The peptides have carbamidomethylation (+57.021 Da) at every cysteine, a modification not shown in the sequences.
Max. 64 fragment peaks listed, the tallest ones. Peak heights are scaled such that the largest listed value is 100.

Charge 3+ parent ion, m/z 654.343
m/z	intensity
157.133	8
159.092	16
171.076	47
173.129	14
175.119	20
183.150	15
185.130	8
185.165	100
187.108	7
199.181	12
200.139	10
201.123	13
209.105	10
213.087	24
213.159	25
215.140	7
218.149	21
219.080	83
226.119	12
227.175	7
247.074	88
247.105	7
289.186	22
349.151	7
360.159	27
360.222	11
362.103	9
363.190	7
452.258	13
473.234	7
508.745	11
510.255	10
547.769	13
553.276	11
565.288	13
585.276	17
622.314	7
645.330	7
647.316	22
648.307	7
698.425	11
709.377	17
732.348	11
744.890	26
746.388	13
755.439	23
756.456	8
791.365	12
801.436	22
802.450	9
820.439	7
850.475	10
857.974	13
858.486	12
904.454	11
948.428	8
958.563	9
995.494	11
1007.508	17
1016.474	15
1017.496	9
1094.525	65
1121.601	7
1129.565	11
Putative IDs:
* DMLLAVGDRYEPQIAAAK - 90%
Modified residues: none | Molecular formula: C86H141N23O27S | Calculated mass: 1960.0088 Da | Share of listed intensity explained: 33% | Backbone bonds with an ion: 8 of 17 | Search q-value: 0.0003 | Taxon: Cupriavidus metallidurans | Measured neutral mass: 1960.007 Da
Annotation: y2-H2O = 200.139 | y2-NH3 = 201.123 | y2 = 218.149 | a2 = 219.080 | b2 = 247.074 | y3 = 289.186 | b3 = 360.159 | y4 = 360.222 | b4 = 473.234 | y11-H2O^2+ = 622.314 | y7 = 698.425 | y13^2+ = 709.377 | y14^2+ = 744.890 | y15^2+ = 801.436 | y16^2+ = 857.974

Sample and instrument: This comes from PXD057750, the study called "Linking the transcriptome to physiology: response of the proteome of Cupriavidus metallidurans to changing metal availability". Sampled organism(s): Cupriavidus metallidurans CH34. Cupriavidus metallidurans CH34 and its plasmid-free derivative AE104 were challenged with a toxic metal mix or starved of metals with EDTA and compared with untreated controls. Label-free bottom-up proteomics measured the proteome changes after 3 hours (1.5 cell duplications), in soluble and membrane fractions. Recorded for this sample: medium: Tris-buffered mineral salt medium with sodium gluconate. Proteolysis: trypsin. Instrument: Orbitrap Exploris 480 (fragmentation by HCD).